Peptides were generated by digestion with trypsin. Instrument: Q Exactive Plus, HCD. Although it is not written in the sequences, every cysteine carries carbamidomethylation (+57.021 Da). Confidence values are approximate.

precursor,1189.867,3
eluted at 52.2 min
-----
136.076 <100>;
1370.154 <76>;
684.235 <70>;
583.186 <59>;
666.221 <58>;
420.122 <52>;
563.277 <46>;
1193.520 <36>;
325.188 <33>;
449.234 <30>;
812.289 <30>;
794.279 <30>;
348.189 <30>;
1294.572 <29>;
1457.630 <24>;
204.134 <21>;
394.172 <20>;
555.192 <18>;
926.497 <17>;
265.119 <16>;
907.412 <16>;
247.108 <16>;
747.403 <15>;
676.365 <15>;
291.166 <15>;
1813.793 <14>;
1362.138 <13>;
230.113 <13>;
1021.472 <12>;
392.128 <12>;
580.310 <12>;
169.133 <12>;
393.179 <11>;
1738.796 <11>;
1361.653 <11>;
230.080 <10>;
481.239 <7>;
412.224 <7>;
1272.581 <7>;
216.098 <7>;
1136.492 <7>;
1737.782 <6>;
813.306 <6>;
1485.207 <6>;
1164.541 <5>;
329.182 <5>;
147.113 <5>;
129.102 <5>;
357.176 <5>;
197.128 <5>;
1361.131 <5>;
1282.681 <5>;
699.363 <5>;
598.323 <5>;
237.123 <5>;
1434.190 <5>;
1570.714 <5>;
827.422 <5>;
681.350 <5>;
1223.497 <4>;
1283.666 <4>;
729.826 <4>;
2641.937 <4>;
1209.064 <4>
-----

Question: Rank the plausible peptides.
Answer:
- CEFYTQPVQSSVTQVGADIYTGDNCALNTGSGK (confident)

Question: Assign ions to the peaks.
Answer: 147.113 y_1, 204.134 y_2, 291.166 y_3, 348.189 y_4, 449.234 y_5, 563.277 y_6, 676.365 y_7, 747.403 y_8, 1021.472 y_10, 1136.492 y_11, 1193.520 y_12, 1294.572 y_13, 1457.630 y_14, 1570.714 y_15, 1813.793 y_18, 907.412 y_18²⁺, 1164.541 y_23²⁺, 1370.154 y_27²⁺, 1434.190 y_28²⁺, 129.102 y_1-H2O, 1361.131 y_27-H2O²⁺, 812.289 b_6-NH3, 1223.497 b_10-NH3, 1737.782 b_15-NH3, 169.133 int(PV-CO), 197.128 int(PV), 216.098 int(QS), 230.113 int(TQ), 237.123 int(YT-CO), 247.108 int(YT-H2O), 265.119 int(YT), 325.188 int(QPV), 329.182 int(VTQ), 357.176 int(GADI), 393.179 int(YTQ), 598.323 int(PVQSSV), 136.076 Y immonium, 1738.796 b_15-NH3 iso1

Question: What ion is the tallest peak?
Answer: The peak at m/z 136.076 is assigned to Y immonium, which represents the immonium ion of tyrosine.

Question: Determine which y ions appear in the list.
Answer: y1, y2, y3, y4, y5, y6, y7, y8, y10, y11, y12, y13, y14, y15, y18, y23, y27 and y28.

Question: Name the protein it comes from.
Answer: Discoidin-1 subunit A (dscA-1, P02886), residues 147 to 179 (not unique: other genes encoding it, 2).

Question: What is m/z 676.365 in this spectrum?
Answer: m/z 676.365 is identified as y_7, representing the last 7 residues (LNTGSGK), charge 1+.